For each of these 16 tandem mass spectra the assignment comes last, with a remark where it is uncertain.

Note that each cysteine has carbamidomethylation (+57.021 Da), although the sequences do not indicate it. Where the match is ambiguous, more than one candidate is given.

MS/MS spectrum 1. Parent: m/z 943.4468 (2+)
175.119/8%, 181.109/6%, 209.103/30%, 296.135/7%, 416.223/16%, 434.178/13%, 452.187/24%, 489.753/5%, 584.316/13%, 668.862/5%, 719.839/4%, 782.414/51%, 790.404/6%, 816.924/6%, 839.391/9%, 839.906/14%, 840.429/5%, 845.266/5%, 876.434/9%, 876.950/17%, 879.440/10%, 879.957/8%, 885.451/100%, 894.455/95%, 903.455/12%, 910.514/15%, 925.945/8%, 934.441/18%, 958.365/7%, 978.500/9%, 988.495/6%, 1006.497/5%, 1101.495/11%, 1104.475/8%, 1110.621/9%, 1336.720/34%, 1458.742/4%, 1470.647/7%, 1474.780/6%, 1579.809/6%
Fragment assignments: y1 at 175.119, a2 at 181.109, b2 at 209.103, b3 at 296.135, y4 at 416.223, b5-H3PO4 at 452.187, y6 at 584.316, y13 2+ at 668.862, y8 at 782.414, y16-H3PO4 2+ at 790.404, y16 2+ at 839.391, y16 2+ M+1 at 839.906, parent-H3PO4 2+ at 894.455, y9 at 910.514, parent-H2O 2+ at 934.441, b9-H2O at 958.365, b10-H3PO4 at 1006.497, b10 at 1104.475, y11 at 1110.621, y13 at 1336.720, b14 at 1470.647, y16-H3PO4 at 1579.809
Peptide call: HASSS[+79.9663]PESLKPTPAPGSR
Match confidence: 85%
Could also be: HASS[+79.9663]SPESLKPTPAPGSR - 10%
The fragments leave the site open.
Modified residues: phosphorylation on S5; Chemical formula: C76H125N24O30P; Precursor mass error: +3.1 ppm; Taxon: Mus musculus; Neutral mass: 1884.879 Da

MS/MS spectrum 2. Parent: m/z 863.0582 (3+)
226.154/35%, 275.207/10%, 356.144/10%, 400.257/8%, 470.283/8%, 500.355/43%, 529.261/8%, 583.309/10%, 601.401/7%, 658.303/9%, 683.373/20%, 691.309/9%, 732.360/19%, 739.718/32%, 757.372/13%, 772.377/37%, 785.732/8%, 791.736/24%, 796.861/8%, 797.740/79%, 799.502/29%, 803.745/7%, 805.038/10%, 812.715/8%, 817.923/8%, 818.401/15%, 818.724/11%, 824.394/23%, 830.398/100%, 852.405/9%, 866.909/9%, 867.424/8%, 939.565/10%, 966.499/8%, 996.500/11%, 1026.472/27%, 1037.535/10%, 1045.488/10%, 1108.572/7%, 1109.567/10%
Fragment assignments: int PK at 226.154, y2 at 275.207, int EPE at 356.144, y7 2+ at 400.257, y9-H3PO4 2+ at 470.283, y4 at 500.355, b5 at 529.261, int PKEEV at 583.309, y5 at 601.401, b6 at 658.303, y13-H3PO4 2+ at 683.373, b13-H3PO4 2+ at 691.309, y13 2+ at 732.360, b7 at 757.372, y7 at 799.502, y21 3+ at 805.038, parent-H3PO4 3+ at 830.398, y16-H3PO4 2+ at 866.909, y16-H3PO4 2+ M+1 at 867.424, y9-H3PO4 at 939.565, y8 at 966.499, b10-H3PO4 at 1026.472, y9 at 1037.535, y19-H3PO4 2+ at 1045.488, y10 at 1108.572, y10 M+1 at 1109.567
Peptide call: SSPKEEVAS[+79.9663]EPEEAAS[+79.9663]PTTPKKK
Match confidence: 99%
Could also be: none
Modified residues: phosphorylation on S9 and phosphorylation on S16; Chemical formula: C103H173N27O46P2; Precursor mass error: +0.9 ppm; Taxon: Mus musculus; Neutral mass: 2586.153 Da

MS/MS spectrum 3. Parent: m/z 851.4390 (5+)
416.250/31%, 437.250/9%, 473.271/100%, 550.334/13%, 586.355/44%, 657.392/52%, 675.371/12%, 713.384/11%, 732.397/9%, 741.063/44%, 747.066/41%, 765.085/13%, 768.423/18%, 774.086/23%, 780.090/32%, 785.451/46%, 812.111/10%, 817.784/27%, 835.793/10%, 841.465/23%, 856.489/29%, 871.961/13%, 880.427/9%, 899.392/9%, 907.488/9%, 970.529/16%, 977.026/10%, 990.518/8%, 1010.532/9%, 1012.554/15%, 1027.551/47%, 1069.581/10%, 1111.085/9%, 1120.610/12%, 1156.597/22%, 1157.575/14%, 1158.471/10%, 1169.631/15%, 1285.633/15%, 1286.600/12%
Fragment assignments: y4 at 416.250, b4 at 437.250, y5 at 473.271, b5 at 550.334, y6 at 586.355, y7 at 657.392, b19 3+ at 675.371, b20 3+ at 713.384, b21 3+ at 747.066, y8-NH3 at 768.423, b22 3+ at 780.090, y8 at 785.451, b23 3+ at 817.784, b24 3+ at 841.465, y9 at 856.489, b16 2+ at 871.961, y10 at 970.529, b18 2+ at 977.026, y11-NH3 at 1010.532, b19 2+ at 1012.554, y11 at 1027.551, b20 2+ at 1069.581, b21-H2O 2+ at 1111.085, y12 at 1156.597, b22 2+ at 1169.631, y13 at 1285.633
Peptide call: TVVHLLSGKS[+79.9663]PKKSAEPLANTVLASETEEEGNAQALGPTAK
Match confidence: 55%
Could also be: TVVHLLS[+79.9663]GKSPKKSAEPLANTVLASETEEEGNAQALGPTAK - 25%; TVVHLLSGKSPKKS[+79.9663]AEPLANTVLASETEEEGNAQALGPTAK - 15%
The fragments leave the site open.
Taxon: Mus musculus; Neutral mass: 4252.159 Da

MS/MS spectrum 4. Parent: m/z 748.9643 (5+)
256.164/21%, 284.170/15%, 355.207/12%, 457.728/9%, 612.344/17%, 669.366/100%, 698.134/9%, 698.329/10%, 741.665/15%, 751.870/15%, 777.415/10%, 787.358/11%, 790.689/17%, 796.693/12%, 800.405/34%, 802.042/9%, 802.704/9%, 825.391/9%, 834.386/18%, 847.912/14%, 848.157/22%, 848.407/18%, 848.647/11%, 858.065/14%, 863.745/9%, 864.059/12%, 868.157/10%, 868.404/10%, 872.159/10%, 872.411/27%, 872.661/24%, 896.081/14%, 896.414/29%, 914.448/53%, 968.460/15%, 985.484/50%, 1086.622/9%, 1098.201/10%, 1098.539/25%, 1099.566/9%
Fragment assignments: no ion series assigned
Peptide call: none found
Neutral mass: 3739.785 Da

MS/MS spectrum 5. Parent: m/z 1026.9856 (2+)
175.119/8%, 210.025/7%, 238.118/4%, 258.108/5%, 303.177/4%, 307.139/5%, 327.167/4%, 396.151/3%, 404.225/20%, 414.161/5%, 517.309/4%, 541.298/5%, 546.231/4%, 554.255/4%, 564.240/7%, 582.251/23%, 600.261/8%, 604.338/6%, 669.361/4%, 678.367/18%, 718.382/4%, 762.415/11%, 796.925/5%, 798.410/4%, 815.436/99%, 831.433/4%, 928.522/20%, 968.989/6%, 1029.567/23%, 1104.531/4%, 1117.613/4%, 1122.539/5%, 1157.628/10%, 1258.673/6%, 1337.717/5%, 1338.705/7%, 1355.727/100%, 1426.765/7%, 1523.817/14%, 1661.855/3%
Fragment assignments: y1 at 175.119, b3-H2O at 258.108, y2 at 303.177, int PTQ at 327.167, y3 at 404.225, y4 at 517.309, int PTQTL at 541.298, b7-H3PO4 at 600.261, y5 at 604.338, y12-H2O 2+ at 669.361, y12 2+ at 678.367, y6 at 718.382, y14 2+ at 762.415, y15-H3PO4 2+ at 796.925, y7-NH3 at 798.410, y7 at 815.436, y8 at 928.522, y9 at 1029.567, y10 at 1157.628, y11 at 1258.673, y12-H2O at 1337.717, y12-NH3 at 1338.705, y12 at 1355.727, y13 at 1426.765, y14 at 1523.817
Peptide call: STSSS[+79.9663]PAPTQTLPNSITQR
Match confidence: 80%
Could also be: STS[+79.9663]SSPAPTQTLPNSITQR - 5%
The fragments leave the site open.
Taxon: Mus musculus; Neutral mass: 2051.957 Da

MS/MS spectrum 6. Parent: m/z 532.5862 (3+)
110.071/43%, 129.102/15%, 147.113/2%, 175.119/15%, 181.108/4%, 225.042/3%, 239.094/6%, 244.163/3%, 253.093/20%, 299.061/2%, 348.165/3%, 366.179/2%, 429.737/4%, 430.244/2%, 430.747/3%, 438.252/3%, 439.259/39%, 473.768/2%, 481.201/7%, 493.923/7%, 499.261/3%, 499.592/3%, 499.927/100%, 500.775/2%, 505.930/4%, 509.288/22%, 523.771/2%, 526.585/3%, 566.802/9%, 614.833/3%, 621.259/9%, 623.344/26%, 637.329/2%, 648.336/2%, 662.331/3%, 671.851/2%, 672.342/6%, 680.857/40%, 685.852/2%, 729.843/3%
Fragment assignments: H immonium at 110.071, y1 at 175.119, b2 at 253.093, b3-H2O at 348.165, b3 at 366.179, y7-NH3 2+ at 430.747, y7 2+ at 439.259, y8-H3PO4 2+ at 473.768, b4 at 481.201, parent-H3PO4 3+ at 499.927, y4-H2O at 509.288, parent-H2O 3+ at 526.585, y10-H3PO4 2+ at 566.802, b6-H3PO4 at 621.259, y11-H3PO4 2+ at 623.344, b12-H3PO4 2+ at 662.331, y12-H3PO4 2+ at 680.857, y12 2+ at 729.843
Peptide call: HDLDAS[+79.9663]PPRKSHR
Match confidence: 99%
Could also be: none
Modified residues: phosphorylation on S6; Chemical formula: C63H103N24O23P; Precursor mass error: +0.1 ppm; Taxon: Mus musculus; Neutral mass: 1594.737 Da

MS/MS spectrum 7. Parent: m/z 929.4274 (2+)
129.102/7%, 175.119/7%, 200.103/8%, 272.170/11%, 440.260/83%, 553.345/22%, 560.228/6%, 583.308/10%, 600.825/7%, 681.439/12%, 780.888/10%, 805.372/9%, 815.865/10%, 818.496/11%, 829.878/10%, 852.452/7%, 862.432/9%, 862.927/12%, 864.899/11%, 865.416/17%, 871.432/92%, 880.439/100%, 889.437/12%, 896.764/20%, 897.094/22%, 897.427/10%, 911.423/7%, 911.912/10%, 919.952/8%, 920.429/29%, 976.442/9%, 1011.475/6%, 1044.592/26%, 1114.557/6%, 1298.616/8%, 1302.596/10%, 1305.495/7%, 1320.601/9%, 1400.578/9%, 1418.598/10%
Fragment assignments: y1 at 175.119, b2 at 200.103, y2 at 272.170, y4 at 440.260, y5 at 553.345, b6 at 560.228, y11-H3PO4 2+ at 600.825, y6 at 681.439, y15-H3PO4 2+ at 780.888, y7 at 818.496, y15 2+ at 829.878, parent-H3PO4 2+ at 880.439, parent-H2O 2+ at 920.429, y9 at 1044.592, y11 at 1298.616, b12 at 1305.495, b13-H3PO4 at 1320.601, b13-H2O at 1400.578, b13 at 1418.598
Peptide call: AQSGTDSS[+79.9663]PEHKIPAPR
Match confidence: 65%
Could also be: AQSGTDS[+79.9663]SPEHKIPAPR - 30%
The fragments leave the site open.
Taxon: Mus musculus; Neutral mass: 1856.840 Da

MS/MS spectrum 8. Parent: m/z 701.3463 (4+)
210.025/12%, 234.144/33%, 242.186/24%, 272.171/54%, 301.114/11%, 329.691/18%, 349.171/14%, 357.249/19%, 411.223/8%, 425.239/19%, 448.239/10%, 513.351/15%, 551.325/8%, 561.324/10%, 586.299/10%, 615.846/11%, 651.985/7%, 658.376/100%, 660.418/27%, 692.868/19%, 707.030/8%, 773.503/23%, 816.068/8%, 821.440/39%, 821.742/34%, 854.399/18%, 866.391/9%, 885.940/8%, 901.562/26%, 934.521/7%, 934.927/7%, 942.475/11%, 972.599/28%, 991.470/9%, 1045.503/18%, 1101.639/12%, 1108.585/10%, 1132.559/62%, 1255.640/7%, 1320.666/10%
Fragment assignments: no ion series assigned
Peptide call: none found
Neutral mass: 2801.356 Da

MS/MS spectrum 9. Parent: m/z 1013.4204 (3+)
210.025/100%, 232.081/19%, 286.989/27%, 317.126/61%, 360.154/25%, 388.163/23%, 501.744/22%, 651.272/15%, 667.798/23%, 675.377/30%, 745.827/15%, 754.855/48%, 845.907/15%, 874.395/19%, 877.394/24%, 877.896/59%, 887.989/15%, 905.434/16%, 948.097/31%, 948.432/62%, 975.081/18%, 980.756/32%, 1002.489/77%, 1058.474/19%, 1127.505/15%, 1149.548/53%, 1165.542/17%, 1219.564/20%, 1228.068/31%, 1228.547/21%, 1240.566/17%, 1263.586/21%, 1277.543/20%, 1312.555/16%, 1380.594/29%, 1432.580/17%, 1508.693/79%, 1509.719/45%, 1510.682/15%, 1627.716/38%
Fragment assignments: no ion series assigned
Peptide call: no peptide assigned
Neutral mass: 3037.239 Da

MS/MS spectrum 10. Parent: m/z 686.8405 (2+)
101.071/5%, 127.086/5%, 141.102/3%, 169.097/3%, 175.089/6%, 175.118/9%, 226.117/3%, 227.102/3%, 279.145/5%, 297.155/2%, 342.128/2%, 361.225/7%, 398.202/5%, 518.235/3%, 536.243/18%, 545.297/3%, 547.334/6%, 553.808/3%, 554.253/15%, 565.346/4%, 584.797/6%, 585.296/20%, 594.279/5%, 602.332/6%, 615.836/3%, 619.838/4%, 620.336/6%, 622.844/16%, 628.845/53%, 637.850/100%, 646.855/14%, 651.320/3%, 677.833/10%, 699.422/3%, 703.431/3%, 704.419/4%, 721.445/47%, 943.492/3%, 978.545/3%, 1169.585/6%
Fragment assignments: Q immonium at 101.071, a2 at 141.102, b2 at 169.097, y1 at 175.118, int PQ at 226.117, b3-H2O at 279.145, b3 at 297.155, y6 2+ at 361.225, b4 at 398.202, int PPPVR at 547.334, y10-H3PO4 2+ at 553.808, b6-H3PO4 at 554.253, y10-NH3 2+ at 594.279, y11-H3PO4 2+ at 602.332, parent-H3PO4 2+ at 637.850, y11 2+ at 651.320, parent-H2O 2+ at 677.833, y6-NH3 at 704.419, y6 at 721.445, y9-H3PO4 at 978.545
Peptide call: APQTSS[+79.9663]PPPVRR
Match confidence: 95%
Could also be: none
Modified residues: phosphorylation on S6; Chemical formula: C55H94N19O20P; Precursor mass error: +0.3 ppm; Taxon: Mus musculus; Neutral mass: 1371.666 Da

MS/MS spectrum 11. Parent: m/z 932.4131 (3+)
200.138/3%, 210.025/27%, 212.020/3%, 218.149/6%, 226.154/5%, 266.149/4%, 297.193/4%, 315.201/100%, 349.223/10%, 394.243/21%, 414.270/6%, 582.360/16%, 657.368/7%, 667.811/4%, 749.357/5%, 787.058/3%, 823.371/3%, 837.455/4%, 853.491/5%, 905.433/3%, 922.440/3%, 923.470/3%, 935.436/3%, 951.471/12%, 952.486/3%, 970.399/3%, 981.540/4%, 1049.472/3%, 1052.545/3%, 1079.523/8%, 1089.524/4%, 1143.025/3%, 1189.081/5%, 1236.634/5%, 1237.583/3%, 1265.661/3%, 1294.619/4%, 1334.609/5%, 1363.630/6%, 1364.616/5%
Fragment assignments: y2-H2O at 200.138, y2 at 218.149, b2 at 226.154, int PPA at 266.149, y3-H2O at 297.193, y3 at 315.201, b4 at 394.243, y4 at 414.270, y6 at 582.360, b7-H3PO4 at 657.368, y12 2+ at 667.811, y7 at 749.357, y8-H3PO4 at 837.455, b9-H3PO4 at 853.491, a9 at 923.470, y8 at 935.436, b9 at 951.471, b9 M+1 at 952.486, b10-H3PO4 at 981.540, y9 at 1049.472, y10-H3PO4 at 1052.545, b10 at 1079.523, y12-H3PO4 at 1236.634, b12 at 1294.619, y12 at 1334.609, b13-H3PO4 at 1363.630, b13-H3PO4 M+1 at 1364.616
Peptide call: KPPAPPS[+79.9663]PVQSQS[+79.9663]PSTNWS[+79.9663]PAVPAK
Match confidence: 85%
Could also be: KPPAPPS[+79.9663]PVQS[+79.9663]QSPSTNWS[+79.9663]PAVPAK - 10%
The fragments leave the site open.
Modified residues: phosphorylation on S7, phosphorylation on S13 and phosphorylation on S19; Chemical formula: C115H182N31O44P3; Precursor mass error: +0.2 ppm; Taxon: Mus musculus; Neutral mass: 2794.217 Da

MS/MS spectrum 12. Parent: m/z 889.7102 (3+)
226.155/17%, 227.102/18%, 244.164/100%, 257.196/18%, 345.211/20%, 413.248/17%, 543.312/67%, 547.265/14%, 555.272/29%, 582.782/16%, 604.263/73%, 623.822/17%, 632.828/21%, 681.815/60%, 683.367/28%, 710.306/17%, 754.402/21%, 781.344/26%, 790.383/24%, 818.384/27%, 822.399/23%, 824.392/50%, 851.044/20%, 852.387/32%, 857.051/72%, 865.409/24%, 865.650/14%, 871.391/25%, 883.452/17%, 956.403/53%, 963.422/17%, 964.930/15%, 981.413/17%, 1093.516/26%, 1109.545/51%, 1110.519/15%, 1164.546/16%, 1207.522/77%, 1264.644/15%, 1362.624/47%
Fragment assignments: y2-H2O at 226.155, int EP at 227.102, y2 at 244.164, b2 at 257.196, y3 at 345.211, b4-H3PO4 at 413.248, y5 at 543.312, b9 2+ at 547.265, y11-H3PO4 2+ at 555.272, b10 2+ at 582.782, y11 2+ at 604.263, b12-H3PO4 2+ at 681.815, y7-H3PO4 at 683.367, y6 at 710.306, y8-H3PO4 at 754.402, y7 at 781.344, y8 at 852.387, parent-H3PO4 3+ at 857.051, b7 at 865.409, y9-H3PO4 at 883.452, y9-H2O at 963.422, y9 at 981.413, b9 at 1093.516, y11-H3PO4 at 1109.545, b10 at 1164.546, y11 at 1207.522, b12-H3PO4 at 1362.624
Peptide call: KKSS[+79.9663]PKEEVAS[+79.9663]EPEEAAS[+79.9663]PTTPK
Match confidence: 75%
Could also be: KKS[+79.9663]SPKEEVAS[+79.9663]EPEEAAS[+79.9663]PTTPK - 20%
The fragments leave the site open.
Taxon: Mus musculus; Neutral mass: 2666.109 Da

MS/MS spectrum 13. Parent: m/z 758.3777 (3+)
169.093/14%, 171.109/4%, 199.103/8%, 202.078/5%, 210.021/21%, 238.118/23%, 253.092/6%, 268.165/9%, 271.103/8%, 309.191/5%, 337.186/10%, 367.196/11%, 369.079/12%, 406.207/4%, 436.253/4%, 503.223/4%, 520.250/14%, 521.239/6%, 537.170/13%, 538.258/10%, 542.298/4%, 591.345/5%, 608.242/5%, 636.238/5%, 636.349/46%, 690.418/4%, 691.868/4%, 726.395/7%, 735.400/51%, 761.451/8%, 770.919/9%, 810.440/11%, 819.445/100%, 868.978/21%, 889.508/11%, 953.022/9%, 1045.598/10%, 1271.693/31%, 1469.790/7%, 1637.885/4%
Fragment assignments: int PA at 169.093, int AV at 171.109, int PT at 199.103, int PAV at 268.165, b3-H3PO4 at 271.103, int PAPT at 367.196, b3 at 369.079, y8-H2O 2+ at 436.253, b5 at 537.170, b6-H3PO4 at 538.258, y5 at 591.345, a6 at 608.242, b6 at 636.238, y12 2+ at 636.349, y6 at 690.418, y14-H2O 2+ at 726.395, y14 2+ at 735.400, y7 at 761.451, y15 2+ at 770.919, y16-H2O 2+ at 810.440, y16 2+ at 819.445, y17 2+ at 868.978, y8 at 889.508, y19 2+ at 953.022, y10 at 1045.598, y12 at 1271.693, y14 at 1469.790, y16 at 1637.885
Peptide call: NSS[+79.9663]PAVPAPTPEGVQAVNTTKK
Match confidence: 90%
Could also be: NS[+79.9663]SPAVPAPTPEGVQAVNTTKK - 5%
The fragments leave the site open.
Modified residues: phosphorylation on S3; Chemical formula: C94H158N27O36P; Precursor mass error: +0.5 ppm; Taxon: Mus musculus; Neutral mass: 2272.111 Da

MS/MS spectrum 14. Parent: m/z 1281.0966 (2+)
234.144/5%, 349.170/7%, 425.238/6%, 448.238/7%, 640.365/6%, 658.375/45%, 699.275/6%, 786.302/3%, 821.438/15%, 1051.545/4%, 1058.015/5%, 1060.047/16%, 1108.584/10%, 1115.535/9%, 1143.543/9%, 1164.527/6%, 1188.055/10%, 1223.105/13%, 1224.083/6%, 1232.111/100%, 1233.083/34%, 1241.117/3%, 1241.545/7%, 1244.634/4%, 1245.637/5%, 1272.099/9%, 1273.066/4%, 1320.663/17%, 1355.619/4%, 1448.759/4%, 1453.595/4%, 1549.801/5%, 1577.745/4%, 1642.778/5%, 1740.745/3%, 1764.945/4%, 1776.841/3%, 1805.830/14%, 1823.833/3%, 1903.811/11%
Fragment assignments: y2 at 234.144, y3 at 349.170, int PLVD at 425.238, y4 at 448.238, y6-H2O at 640.365, y6 at 658.375, b7-H3PO4 at 699.275, b8-H3PO4 at 786.302, y7 at 821.438, b20-H3PO4 2+ at 1058.015, y19 2+ at 1060.047, y10 at 1108.584, b21-H3PO4 2+ at 1115.535, y20 2+ at 1143.543, b21 2+ at 1164.527, parent-H3PO4 2+ at 1232.111, y12 at 1320.663, b13-H3PO4 at 1355.619, y13 at 1448.759, b13 at 1453.595, y14 at 1549.801, b16-H3PO4 at 1642.778, b16 at 1740.745, y16 at 1764.945, b17-H3PO4 at 1805.830, b17 at 1903.811
Peptide call: SGMS[+79.9663]PEQSKTKPDSSIYPLVDSK
Match confidence: 65%
Could also be: S[+79.9663]GMSPEQSKTKPDSSIYPLVDSK - 30%
The fragments leave the site open.
Taxon: Mus musculus; Neutral mass: 2560.179 Da

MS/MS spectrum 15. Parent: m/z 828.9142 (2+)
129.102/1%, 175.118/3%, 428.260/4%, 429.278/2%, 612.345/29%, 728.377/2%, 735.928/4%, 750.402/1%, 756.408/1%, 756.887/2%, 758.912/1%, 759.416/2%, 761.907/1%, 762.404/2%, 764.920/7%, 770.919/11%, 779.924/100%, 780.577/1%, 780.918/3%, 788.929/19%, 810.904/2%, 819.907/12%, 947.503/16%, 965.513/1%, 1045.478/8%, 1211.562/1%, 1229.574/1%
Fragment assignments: no ion series assigned
Peptide call: no reliable match
Neutral mass: 1655.814 Da

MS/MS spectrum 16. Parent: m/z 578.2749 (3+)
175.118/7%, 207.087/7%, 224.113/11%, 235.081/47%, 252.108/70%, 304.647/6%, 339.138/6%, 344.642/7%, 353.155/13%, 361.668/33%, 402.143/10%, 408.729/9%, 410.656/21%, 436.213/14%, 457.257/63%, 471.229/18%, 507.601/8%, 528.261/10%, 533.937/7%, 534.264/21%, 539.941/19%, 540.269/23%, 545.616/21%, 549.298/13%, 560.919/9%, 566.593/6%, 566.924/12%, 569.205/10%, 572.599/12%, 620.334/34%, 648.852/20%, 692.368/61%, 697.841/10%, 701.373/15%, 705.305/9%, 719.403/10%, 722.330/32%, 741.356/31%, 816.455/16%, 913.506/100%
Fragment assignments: y1 at 175.118, a2 at 224.113, b2-NH3 at 235.081, b2 at 252.108, b3 at 339.138, b7-H3PO4 2+ at 361.668, b7-NH3 2+ at 402.143, y8 2+ at 408.729, b7 2+ at 410.656, y4 at 436.213, y9 2+ at 457.257, parent-H3PO4 3+ at 545.616, y5 at 549.298, parent-NH3 3+ at 572.599, y6 at 620.334, y13-H3PO4 2+ at 648.852, y14-H3PO4 2+ at 692.368, y13 2+ at 697.841, y7 at 719.403, b7-H3PO4 at 722.330, y14 2+ at 741.356, y8 at 816.455, y9 at 913.506
Peptide call: NHSGS[+79.9663]RTPPVALSSSR
Match confidence: 60%
Could also be: NHSGSRT[+79.9663]PPVALSSSR - 40%
The fragments leave the site open.
Taxon: Mus musculus; Neutral mass: 1731.803 Da

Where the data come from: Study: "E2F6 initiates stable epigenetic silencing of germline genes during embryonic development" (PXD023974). Organism: Mus musculus. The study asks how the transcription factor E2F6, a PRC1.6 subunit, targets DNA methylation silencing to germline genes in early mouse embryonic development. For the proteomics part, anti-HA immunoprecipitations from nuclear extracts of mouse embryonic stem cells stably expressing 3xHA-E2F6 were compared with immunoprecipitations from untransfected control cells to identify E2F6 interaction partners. Acquired on Q Exactive Plus.